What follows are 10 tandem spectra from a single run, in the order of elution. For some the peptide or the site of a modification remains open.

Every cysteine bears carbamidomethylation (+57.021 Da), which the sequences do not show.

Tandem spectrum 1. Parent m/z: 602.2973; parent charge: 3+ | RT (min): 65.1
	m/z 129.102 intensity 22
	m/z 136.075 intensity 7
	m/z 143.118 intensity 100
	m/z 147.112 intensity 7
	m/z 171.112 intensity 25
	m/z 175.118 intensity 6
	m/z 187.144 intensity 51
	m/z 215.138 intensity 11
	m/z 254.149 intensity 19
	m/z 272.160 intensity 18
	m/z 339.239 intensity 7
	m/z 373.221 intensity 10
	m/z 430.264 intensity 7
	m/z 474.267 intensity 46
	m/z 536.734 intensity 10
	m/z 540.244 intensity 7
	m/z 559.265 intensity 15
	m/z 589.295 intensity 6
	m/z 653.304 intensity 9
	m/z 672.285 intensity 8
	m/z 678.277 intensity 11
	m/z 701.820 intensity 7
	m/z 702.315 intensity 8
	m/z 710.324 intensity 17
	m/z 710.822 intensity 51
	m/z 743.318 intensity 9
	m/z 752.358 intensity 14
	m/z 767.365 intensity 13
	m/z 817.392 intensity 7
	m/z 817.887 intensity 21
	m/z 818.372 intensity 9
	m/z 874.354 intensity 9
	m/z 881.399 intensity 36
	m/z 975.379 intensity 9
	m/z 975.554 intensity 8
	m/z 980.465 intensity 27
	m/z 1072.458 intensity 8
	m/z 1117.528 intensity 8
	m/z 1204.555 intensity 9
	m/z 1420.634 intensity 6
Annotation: 175.118: y1 +R, 373.221: y3 +PT, 474.267: y4 +T, 589.295: y5 +D, 752.358: y6 +Y, 881.399: y7 +E, 980.465: y8 +V, 1117.528: y9 +H, 559.265: y9 2+, 1204.555: y10 +S, 653.304: y11 2+ +T, 1420.634: y12 +N[Deamidated], 710.822: y12 2+, 767.365: y13 2+ +I, 817.887: y14 2+ +T, 171.112: b2 +GI, 272.160: b3 +T, 701.820: y12-H2O 2+, 702.315: y12-NH3 2+, 254.149: b3-H2O, 143.118: a2, 187.144: internal IT-CO, 215.138: internal IT, 136.075: imm. Y
Putative peptide: GITIN[Deamidated]TSHVEYDTPTR
How sure: confident, 99%
PTMs: deamidation on N5
Calculated mass: 1803.8639 Da
Precursor mass error: +3.4 ppm
Cleavages seen: 13 of 15
From protein: Elongation factor Tu (tufA, P0A6N3)
Position in protein: 60-75

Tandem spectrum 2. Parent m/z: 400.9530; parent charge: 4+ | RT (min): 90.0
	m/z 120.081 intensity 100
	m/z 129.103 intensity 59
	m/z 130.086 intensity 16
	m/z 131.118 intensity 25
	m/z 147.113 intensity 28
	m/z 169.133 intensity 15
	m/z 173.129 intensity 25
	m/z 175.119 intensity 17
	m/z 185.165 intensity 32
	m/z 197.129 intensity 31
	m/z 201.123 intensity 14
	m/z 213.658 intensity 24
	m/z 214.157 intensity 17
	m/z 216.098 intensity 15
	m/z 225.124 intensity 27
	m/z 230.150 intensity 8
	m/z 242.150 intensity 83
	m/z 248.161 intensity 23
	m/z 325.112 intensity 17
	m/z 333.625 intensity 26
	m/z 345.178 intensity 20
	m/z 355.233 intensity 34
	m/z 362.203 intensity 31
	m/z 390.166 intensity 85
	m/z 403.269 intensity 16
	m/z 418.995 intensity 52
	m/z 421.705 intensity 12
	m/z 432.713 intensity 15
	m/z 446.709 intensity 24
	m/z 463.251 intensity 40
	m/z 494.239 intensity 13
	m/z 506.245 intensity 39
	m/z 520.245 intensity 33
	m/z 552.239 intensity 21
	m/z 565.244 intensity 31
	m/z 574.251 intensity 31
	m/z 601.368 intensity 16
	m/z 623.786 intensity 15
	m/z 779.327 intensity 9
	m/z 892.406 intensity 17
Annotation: 147.113: y1 +K, 248.161: y2 +T, 362.203: y3 +N, 463.251: y4 +T, 574.251: y10 2+, 623.786: y11 2+ +V, 242.150: b2 +IQ, 355.233: b3 +L, 779.327: b7, 892.406: b8 +L, 129.103: y1-H2O, 130.086: y1-NH3, 230.150: y2-H2O, 345.178: y3-NH3, 565.244: y10-H2O 2+, 225.124: b2-NH3, 214.157: a2, 173.129: internal VT-CO, 201.123: internal VT, 216.098: internal TN, 120.081: imm. F
Putative peptide: IQLVGDDLFVTNTK and a calcium ion in place of two protons (+37.947 Da), position not fixed by the fragments
How sure: fairly confident, 90%
From protein: Enolase (eno, P0A6Q1)
Position in protein: 312-325

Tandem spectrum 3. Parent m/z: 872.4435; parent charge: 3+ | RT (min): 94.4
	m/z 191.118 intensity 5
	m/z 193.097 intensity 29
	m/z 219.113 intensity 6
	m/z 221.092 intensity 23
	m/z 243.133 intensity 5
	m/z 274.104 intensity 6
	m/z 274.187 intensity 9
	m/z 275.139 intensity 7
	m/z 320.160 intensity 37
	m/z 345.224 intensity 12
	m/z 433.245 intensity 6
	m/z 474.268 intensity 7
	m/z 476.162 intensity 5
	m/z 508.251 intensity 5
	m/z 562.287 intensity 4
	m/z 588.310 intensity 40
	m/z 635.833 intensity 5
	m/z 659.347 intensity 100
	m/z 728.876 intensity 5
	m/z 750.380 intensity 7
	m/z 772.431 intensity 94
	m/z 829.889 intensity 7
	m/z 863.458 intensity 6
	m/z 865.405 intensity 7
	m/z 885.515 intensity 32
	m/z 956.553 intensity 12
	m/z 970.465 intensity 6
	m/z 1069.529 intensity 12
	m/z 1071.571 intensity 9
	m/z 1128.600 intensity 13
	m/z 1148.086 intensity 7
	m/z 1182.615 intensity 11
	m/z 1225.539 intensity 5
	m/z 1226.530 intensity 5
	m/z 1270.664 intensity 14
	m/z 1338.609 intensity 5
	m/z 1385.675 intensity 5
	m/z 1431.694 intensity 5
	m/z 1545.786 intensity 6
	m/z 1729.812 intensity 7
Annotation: 274.187: y2 +VR, 345.224: y3 +A, 474.268: y4 +E, 588.310: y5 +N, 659.347: y6 +A, 772.431: y7 +L, 885.515: y8 +L, 956.553: y9 +A, 1071.571: y10 +D, 1128.600: y11 +G, 1431.694: y14 +SDT, 221.092: b2 +GY, 320.160: b3 +V, 433.245: b4 +L, 562.287: b5 +E, 970.465: b9, 1069.529: b10 +V, 1182.615: b11 +L, 863.458: y17-NH3 2+, 193.097: a2, 243.133: internal LE, 274.104: internal DTG
Putative peptide: GYVLEN[Deamidated]GHVVLSDTGDALLANEAVR with an M+2 precursor
How sure: fairly confident, 90%
PTMs: deamidation on N6
Calculated mass: 2612.3082 Da
Cleavages seen: 17 of 24
From protein: High-affinity branched-chain amino acid transport ATP-binding protein LivF (livF, P22731)
Position in protein: 207-231

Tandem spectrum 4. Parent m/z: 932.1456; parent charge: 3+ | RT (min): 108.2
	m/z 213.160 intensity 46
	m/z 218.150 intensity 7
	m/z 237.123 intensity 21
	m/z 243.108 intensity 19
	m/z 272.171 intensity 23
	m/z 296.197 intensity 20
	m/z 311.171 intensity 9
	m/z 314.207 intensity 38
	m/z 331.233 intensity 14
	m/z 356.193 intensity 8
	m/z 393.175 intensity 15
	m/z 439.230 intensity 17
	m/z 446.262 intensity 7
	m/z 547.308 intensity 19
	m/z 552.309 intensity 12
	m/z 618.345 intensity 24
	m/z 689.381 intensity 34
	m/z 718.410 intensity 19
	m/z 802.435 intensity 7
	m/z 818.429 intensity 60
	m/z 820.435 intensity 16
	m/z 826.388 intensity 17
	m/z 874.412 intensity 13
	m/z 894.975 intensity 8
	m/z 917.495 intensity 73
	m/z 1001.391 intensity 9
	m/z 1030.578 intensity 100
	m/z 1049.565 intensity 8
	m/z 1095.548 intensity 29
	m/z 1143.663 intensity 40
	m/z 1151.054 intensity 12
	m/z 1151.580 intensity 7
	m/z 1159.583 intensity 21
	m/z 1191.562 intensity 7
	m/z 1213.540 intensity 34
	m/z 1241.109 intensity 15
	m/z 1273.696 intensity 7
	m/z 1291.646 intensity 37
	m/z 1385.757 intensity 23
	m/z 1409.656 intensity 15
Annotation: -
Putative peptide: not identified

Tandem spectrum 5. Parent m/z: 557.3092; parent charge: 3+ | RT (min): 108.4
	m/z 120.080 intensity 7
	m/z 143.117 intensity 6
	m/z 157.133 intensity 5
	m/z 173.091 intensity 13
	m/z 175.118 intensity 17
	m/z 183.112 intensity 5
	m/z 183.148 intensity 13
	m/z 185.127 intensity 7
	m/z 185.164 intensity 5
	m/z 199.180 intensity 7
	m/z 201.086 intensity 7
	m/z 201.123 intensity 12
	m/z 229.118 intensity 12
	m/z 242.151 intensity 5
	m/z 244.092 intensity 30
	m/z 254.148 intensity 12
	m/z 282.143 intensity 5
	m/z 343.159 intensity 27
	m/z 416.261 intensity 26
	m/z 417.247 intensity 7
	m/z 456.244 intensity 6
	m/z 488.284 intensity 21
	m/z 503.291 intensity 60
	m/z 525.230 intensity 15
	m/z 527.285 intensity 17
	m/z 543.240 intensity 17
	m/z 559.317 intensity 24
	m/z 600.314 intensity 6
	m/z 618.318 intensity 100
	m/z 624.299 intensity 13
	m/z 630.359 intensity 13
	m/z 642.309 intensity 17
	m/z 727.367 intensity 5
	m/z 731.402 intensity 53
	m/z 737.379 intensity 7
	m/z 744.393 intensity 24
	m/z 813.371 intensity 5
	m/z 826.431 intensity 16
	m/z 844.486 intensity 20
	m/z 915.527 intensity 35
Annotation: 175.118: y1 +R, 416.261: y4 +GAL, 503.291: y5 +S, 618.318: y6 +D, 731.402: y7 +L, 844.486: y8 +L, 915.527: y9 +A, 201.086: b2 +EA, 543.240: b5 +VN[Deamidated]Q, 642.309: b6 +V, 826.431: b8 +IA, 600.314: y6-H2O, 282.143: b3-H2O, 525.230: b5-H2O, 624.299: b6-H2O, 737.379: b7-H2O, 173.091: a2, 157.133: internal IA-CO, 185.127: internal IA, 201.123: internal LD-CO, 229.118: internal LD, 242.151: internal GAL, 244.092: internal N[Deamidated]Q, 343.159: internal VN[Deamidated]Q, 456.244: internal N[Deamidated]QVI
Putative peptide: EAVN[Deamidated]QVIALLDSGALR
How sure: fairly confident, 95%
Alternatives: EAVNQ[Deamidated]VIALLDSGALR (doubtful, 5%)
The peaks do not settle the modification site.
PTMs: deamidation on N4
Calculated mass: 1668.9046 Da
Precursor mass error: +0.7 ppm
Cleavages seen: 10 of 15
From protein: 2,3,4,5-tetrahydropyridine-2,6-dicarboxylate N-succinyltransferase (dapD, Q8X8Y7)
Position in protein: 29-44

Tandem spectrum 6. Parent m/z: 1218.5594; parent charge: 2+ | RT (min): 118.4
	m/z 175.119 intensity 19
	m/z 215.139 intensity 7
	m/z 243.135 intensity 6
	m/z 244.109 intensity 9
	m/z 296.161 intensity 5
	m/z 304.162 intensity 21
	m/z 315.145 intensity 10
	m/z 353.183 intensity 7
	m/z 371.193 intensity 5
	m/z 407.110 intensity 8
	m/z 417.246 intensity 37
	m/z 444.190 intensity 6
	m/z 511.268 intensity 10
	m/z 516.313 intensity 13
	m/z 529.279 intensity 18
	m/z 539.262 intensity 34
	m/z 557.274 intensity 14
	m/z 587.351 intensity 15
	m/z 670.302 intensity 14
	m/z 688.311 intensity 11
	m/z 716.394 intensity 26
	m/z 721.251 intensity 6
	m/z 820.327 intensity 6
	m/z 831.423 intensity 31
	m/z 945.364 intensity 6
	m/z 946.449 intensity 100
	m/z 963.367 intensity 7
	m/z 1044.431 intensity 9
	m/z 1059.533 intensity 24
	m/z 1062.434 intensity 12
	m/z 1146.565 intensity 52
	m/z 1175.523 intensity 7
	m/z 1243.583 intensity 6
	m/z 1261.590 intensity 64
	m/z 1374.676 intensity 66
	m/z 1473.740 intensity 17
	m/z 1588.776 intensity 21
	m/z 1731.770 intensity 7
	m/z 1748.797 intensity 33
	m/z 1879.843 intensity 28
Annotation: 175.119: y1 +R, 304.162: y2 +E, 417.246: y3 +I, 516.313: y4 +V, 587.351: y5 +A, 716.394: y6 +E, 831.423: y7 +D, 946.449: y8 +N[Deamidated], 1059.533: y9 +I, 1146.565: y10 +S, 1261.590: y11 +D, 1374.676: y12 +L, 1473.740: y13 +V, 1588.776: y14 +D, 1748.797: y15 +C, 1879.843: y16 +M, 243.135: b2 +EL, 371.193: b4 +AG, 557.274: b5 +W, 688.311: b6 +M, 963.367: b8 +CD, 1062.434: b9 +V, 1175.523: b10 +L, 1243.583: y11-H2O, 1731.770: y15-NH3, 296.161: b3-H2O, 353.183: b4-H2O, 539.262: b5-H2O, 670.302: b6-H2O, 945.364: b8-H2O, 1044.431: b9-H2O, 215.139: a2, 529.279: a5, 244.109: internal GW, 315.145: internal AGW
Putative peptide: ELAGWMCDVLDSIN[Deamidated]DEAVIER
How sure: confident, 99%
PTMs: deamidation on N14
Calculated mass: 2435.0985 Da
Precursor mass error: +2.4 ppm
Cleavages seen: 18 of 20
From protein: Serine hydroxymethyltransferase (glyA, Q8XA55)
Position in protein: 381-401

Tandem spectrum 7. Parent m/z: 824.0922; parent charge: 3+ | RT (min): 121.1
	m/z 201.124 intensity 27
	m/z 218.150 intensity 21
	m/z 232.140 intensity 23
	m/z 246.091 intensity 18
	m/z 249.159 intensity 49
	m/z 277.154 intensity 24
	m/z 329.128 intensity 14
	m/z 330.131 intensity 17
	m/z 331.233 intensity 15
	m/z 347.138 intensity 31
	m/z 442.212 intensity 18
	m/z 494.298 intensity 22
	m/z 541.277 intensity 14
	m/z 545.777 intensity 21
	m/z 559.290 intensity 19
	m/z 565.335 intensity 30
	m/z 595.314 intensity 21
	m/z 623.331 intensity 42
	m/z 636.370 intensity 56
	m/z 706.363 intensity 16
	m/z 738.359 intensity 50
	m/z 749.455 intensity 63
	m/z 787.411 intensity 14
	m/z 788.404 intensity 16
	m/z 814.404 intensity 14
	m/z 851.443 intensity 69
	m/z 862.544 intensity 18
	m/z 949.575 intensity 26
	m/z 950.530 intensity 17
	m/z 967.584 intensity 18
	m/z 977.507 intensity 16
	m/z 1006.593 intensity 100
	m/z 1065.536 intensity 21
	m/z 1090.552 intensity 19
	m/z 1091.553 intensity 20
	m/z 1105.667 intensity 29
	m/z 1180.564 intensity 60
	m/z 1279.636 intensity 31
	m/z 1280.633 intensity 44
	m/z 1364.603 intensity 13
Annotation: 218.150: y2 +AK, 331.233: y3 +L, 494.298: y4 +Y, 565.335: y5 +A, 636.370: y6 +A, 749.455: y7 +I, 862.544: y8 +L, 949.575: y9 +S, 1006.593: y10 +G, 1105.667: y11 +V, 246.091: b2 +MN, 347.138: b3 +T, 559.290: b5 +IV, 706.363: b6 +F, 1364.603: b12, 201.124: y2-NH3, 329.128: b3-H2O, 442.212: b4-H2O, 541.277: b5-H2O, 787.411: b7-H2O, 788.404: b7-NH3, 249.159: internal YL-CO, 277.154: internal YL
Putative peptide: MNTIVFVEDDAEVGSLIAAYLAK with an M+1 precursor
How sure: confident, 99%
PTMs: none
Calculated mass: 2468.2509 Da
Cleavages seen: 14 of 22
From protein: Transcriptional regulatory protein RstA (rstA, P52108)
Position in protein: 1-23

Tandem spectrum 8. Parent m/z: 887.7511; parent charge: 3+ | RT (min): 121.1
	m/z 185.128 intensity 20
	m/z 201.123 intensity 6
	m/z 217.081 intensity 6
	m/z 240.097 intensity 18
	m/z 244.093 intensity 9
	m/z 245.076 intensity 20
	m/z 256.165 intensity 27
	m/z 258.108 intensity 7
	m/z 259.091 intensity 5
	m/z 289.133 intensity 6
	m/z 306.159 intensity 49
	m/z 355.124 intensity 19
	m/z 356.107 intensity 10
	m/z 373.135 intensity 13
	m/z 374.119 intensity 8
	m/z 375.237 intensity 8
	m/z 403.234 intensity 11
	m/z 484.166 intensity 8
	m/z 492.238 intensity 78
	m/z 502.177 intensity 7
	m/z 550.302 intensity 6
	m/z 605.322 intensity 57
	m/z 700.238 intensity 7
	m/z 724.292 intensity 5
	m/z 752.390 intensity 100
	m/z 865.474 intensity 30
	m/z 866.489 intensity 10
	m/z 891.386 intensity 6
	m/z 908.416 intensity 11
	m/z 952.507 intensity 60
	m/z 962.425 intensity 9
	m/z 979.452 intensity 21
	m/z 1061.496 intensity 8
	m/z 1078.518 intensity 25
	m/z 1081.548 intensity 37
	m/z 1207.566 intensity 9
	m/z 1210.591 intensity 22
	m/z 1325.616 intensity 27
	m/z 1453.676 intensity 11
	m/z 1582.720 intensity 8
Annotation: 306.159: y2 +MR, 492.238: y3 +W, 605.322: y4 +L, 752.390: y5 +F, 865.474: y6 +L, 952.507: y7 +S, 1081.548: y8 +E, 1210.591: y9 +E, 1325.616: y10 +D, 1453.676: y11 +Q, 1582.720: y12 +E, 185.128: b2 +AL, 256.165: b3 +A, 403.234: b4 +F, 550.302: b5 +F, 908.416: b8 +NDE, 979.452: b9 +A, 1078.518: b10 +V, 1207.566: b11 +E, 289.133: y2-NH3, 891.386: b8-NH3, 962.425: b9-NH3, 1061.496: b10-NH3, 375.237: a4, 201.123: internal SL, 217.081: internal ES, 240.097: internal EQ-H2O, 244.093: internal QD, 245.076: internal DE, 258.108: internal EQ, 259.091: internal EE, 355.124: internal EQD-H2O, 356.107: internal DEE-H2O, 373.135: internal EQD, 374.119: internal DEE, 502.177: internal EQDE
Putative peptide: ALAFFNDEAVEQDEESLFLWMR with an M+1 precursor
How sure: confident, 99%
PTMs: none
Calculated mass: 2659.2265 Da
Cleavages seen: 17 of 21
From protein: Bifunctional aspartokinase/homoserine dehydrogenase 2 (metL, P00562)
Position in protein: 515-536

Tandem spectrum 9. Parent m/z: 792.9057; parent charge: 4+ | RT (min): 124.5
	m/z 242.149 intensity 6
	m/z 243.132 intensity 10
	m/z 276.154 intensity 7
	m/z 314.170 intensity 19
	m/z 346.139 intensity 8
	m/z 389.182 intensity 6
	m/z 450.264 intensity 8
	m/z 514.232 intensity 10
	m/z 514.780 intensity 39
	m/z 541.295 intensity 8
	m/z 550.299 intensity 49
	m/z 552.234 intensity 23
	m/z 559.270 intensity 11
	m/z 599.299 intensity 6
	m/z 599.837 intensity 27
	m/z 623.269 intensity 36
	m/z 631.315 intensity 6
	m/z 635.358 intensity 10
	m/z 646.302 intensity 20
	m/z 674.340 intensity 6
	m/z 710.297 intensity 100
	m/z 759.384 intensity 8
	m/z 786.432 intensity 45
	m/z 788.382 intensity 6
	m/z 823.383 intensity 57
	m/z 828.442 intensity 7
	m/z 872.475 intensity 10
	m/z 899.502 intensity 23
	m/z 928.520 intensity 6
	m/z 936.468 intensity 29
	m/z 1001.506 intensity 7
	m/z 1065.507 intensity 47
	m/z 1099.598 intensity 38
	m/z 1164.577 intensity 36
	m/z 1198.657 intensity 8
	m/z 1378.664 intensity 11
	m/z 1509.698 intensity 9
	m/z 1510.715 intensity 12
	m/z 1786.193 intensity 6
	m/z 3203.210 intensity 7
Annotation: 276.154: y2 +EK, 552.234: y4 +M[Oxidation]E, 623.269: y5 +A, 710.297: y6 +S, 823.383: y7 +I, 936.468: y8 +L, 1065.507: y9 +E, 1164.577: y10 +V, 1378.664: y12 +DV, 1509.698: y13 +M, 786.432: b7, 899.502: b8 +I, 450.264: b8 2+, 514.780: b9 2+ +E, 1099.598: b10 +A, 550.299: b10 2+, 1198.657: b11 +V, 599.837: b11 2+, 635.358: b12 2+ +A, 559.270: y5-CH4SO, 646.302: y6-CH4SO, 759.384: y7-CH4SO, 1001.506: y9-CH4SO, 541.295: b10-H2O 2+, 242.149: internal QI, 243.132: internal IE, 314.170: internal IEA, 346.139: internal VMD, 389.182: internal AMSV
Putative peptide: SITKDQIIEAVAAMSVMDVVELISAM[Oxidation]EEK with an M+2 precursor
How sure: confident, 99%
PTMs: oxidation on M26
Calculated mass: 3165.5859 Da
Cleavages seen: 16 of 28
From protein: Large ribosomal subunit protein bL12 (rplL, P0A7K4)
Position in protein: 2-30

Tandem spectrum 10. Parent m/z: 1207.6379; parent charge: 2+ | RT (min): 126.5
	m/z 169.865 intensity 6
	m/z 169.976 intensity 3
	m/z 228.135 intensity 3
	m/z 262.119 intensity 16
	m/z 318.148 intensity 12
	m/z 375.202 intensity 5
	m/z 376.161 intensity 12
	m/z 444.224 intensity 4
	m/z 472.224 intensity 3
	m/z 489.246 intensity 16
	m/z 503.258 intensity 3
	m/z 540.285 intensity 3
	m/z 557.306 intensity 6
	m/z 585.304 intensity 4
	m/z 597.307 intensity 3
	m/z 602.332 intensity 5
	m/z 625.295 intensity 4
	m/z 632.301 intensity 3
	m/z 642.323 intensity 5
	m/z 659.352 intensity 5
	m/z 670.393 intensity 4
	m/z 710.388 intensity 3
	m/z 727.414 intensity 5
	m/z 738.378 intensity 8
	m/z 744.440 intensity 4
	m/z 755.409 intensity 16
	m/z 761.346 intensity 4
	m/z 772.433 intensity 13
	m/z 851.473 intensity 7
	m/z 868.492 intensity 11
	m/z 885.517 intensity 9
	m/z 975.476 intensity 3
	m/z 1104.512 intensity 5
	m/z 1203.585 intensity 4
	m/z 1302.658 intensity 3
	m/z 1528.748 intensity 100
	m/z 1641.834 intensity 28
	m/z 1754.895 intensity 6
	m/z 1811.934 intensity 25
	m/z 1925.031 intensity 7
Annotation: 375.202: y3 +AER, 503.258: y4 +Q, 632.301: y5 +E, 761.346: y6 +E, 975.476: y8 +TI, 1104.512: y9 +E, 1203.585: y10 +V, 1302.658: y11 +V, 1528.748: y13 +PE, 1641.834: y14 +L, 1754.895: y15 +L, 1811.934: y16 +G, 1925.031: y17 +L, 262.119: b2 +NF, 376.161: b3 +N, 489.246: b4 +L, 602.332: b5 +L, 659.352: b6 +G, 772.433: b7 +L, 885.517: b8 +L, 472.224: b4-NH3, 585.304: b5-NH3, 642.323: b6-NH3, 755.409: b7-NH3, 868.492: b8-NH3, 744.440: a7, 228.135: internal NL
Putative peptide: NFNLLGLLPEVVETIEEQAER with an M+1 precursor
How sure: confident, 99%
PTMs: none
Calculated mass: 2412.2537 Da
Cleavages seen: 15 of 20
From protein: NAD-dependent malic enzyme (maeA, Q8XAS9)
Position in protein: 39-59

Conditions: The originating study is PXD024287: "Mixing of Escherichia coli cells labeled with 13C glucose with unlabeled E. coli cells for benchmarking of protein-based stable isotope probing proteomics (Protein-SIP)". The biological source of the sample is Escherichia coli. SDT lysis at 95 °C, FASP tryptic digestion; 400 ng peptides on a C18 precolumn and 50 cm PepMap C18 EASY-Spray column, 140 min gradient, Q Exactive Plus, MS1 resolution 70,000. The digesting enzyme was trypsin. The instrument in this experiment was Q Exactive Plus; ions were fragmented by HCD.